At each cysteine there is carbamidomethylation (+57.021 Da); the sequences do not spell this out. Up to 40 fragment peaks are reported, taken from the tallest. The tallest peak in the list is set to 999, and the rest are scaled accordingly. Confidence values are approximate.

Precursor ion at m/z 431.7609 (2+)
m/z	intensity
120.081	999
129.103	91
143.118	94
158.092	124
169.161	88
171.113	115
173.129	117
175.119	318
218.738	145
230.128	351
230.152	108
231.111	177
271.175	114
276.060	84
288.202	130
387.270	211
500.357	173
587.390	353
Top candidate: QFSLVLR
Certainty: very high
PTMs: none
Theoretical neutral mass: 861.5072 Da
Precursor mass error: +0.0 ppm
Matched intensity: 64%
Source protein: Large-conductance mechanosensitive channel (mscL, B4F1L3)
Protein positions: 56-62
Species: Proteus mirabilis
Peak labels:
mz,ion
120.081,F immonium
158.092,y1-NH3
175.119,y1
271.175,y2-NH3
288.202,y2
387.270,y3
500.357,y4
587.390,y5

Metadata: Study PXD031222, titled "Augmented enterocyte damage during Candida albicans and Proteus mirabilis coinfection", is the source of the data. The study covers Candida albicans and Proteus mirabilis HI4320. Experimental condition: strain: HI4320; medium: KBM cell culture medium; treatment: none (unconditioned medium); time: 5 h. Protein digestion was performed with trypsin. Run on Q Exactive HF.